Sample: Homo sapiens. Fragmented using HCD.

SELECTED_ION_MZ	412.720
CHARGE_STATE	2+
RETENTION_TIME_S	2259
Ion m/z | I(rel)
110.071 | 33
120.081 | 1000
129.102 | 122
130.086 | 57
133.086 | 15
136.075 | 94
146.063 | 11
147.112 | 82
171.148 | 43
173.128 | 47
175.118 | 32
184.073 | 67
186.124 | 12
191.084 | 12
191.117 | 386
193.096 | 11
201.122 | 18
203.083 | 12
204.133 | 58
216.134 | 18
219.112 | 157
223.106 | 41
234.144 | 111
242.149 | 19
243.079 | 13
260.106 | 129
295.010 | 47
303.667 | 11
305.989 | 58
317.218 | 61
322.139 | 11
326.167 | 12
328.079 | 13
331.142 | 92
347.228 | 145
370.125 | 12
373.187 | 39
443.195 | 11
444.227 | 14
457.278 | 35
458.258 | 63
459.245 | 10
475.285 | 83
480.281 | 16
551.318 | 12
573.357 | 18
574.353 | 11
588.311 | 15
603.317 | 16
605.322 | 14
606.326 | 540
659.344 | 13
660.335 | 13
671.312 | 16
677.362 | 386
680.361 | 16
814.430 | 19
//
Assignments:
147.112  y1 +K
234.144  y2 +S
347.228  y3 +L
475.285  y4 +Q
606.326  y5 +M
303.667  y5++
677.362  y6 +A
219.112  b2 +FA
129.102  y1-H2O
130.086  y1-NH3
216.134  y2-H2O
457.278  y4-H2O
458.258  y4-NH3
588.311  y5-H2O
660.335  y6-NH3
191.117  a2
173.128  internal-LS-CO
201.122  internal-LS
203.083  internal-AM
242.149  internal-QL
260.106  internal-MQ
331.142  internal-AMQ
373.187  internal-MQL
444.227  internal-AMQL
120.081  immonium F
Match: FAMQLSK
Posterior probability: 0.99
Mods: none
Share of listed intensity explained: 81%
Bonds covered: 6 of 6
Protein match: Prostaglandin reductase 3 (PTGR3, Q8N4Q0)
Measured neutral mass: 823.425 Da